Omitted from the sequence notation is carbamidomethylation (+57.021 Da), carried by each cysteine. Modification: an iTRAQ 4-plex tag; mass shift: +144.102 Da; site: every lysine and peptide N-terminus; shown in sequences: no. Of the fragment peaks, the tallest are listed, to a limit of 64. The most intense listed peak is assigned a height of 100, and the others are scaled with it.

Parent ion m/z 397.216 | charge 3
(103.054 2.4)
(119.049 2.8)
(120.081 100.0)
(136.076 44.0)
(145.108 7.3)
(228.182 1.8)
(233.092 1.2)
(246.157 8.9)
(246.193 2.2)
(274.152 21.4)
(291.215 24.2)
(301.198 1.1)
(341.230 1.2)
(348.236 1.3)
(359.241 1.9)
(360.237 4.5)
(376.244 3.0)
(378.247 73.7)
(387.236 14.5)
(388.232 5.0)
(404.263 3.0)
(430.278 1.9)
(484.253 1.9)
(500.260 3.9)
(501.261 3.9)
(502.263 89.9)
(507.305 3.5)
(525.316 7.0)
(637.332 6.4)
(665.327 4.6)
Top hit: ELDYFSK
P(correct): 99%
Runners-up: none found
Mods: only the fixed ones
Calculated monoisotopic mass: 1188.6270 Da
Intensity explained: 92%
Precursor neutral mass: 1188.626 Da
Residues the ladder does not order: none
Fragment assignments: 120.08 = Imm-F | 136.08 = Imm-Y | 145.11 = whole tag | 246.16 = a1 | 274.15 = b1 | 291.22 = y1 | 359.24 = a2 | 360.24 = y2-H2O | 378.25 = y2 | 387.24 = b2 | 484.25 = b3-H2O | 502.26 = b3 | 507.31 = y3-H2O | 525.32 = y3 | 637.33 = a4 | 665.33 = b4

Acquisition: Origin (species): Mus musculus. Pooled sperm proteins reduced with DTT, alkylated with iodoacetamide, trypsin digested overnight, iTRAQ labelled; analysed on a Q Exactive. The sample: material: sperm; itraq mix: Cmtm4 knockout and wild type. Protein digestion was performed with trypsin. Spectra from Q Exactive.